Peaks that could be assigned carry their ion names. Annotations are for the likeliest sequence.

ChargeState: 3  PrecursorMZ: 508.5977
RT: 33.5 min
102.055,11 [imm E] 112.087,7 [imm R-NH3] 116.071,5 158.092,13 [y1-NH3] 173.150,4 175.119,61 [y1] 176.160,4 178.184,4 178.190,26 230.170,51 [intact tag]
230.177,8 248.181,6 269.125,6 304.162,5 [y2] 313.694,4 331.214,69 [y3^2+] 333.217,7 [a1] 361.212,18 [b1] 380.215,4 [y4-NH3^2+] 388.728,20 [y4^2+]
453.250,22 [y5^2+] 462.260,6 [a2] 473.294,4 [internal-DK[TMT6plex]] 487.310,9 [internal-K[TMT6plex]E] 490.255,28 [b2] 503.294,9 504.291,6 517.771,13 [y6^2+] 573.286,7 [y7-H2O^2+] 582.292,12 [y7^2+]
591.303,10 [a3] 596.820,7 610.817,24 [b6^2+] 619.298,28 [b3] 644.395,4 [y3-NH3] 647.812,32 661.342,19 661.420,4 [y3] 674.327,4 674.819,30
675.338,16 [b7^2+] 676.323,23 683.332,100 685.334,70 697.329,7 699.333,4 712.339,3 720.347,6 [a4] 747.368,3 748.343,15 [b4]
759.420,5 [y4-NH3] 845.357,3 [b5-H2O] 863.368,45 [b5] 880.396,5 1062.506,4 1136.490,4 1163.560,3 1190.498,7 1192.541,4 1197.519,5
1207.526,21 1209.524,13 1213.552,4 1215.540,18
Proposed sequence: [TMT6plex]-MEEEDK[TMT6plex]ER
Probability correct: 99%
Modifications: a TMT 6/10/11-plex tag on the N-terminus and a TMT 6/10/11-plex tag on K6
Molecular formula: C57[13C]8H108N14[15N]2O23S
Bond coverage: 7 of 7
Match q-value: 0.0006
Protein: Caldesmon (CALD1, Q05682)
Location: 257-264
Protein's organism: Homo sapiens
Stretches of unproven order: none

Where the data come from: This sample is of Homo sapiens origin. Micro-dissected arteriolar rings lysed in urea/thiourea/CHAPS buffer, FASP tryptic digestion, TMT 10-plex labelling, pooled, high-pH reverse-phase offline fractionation, low-pH nano-LC-MS/MS with data-dependent top-15 HCD on Orbitrap. Cleaved with trypsin. Acquisition: HCD on Q Exactive.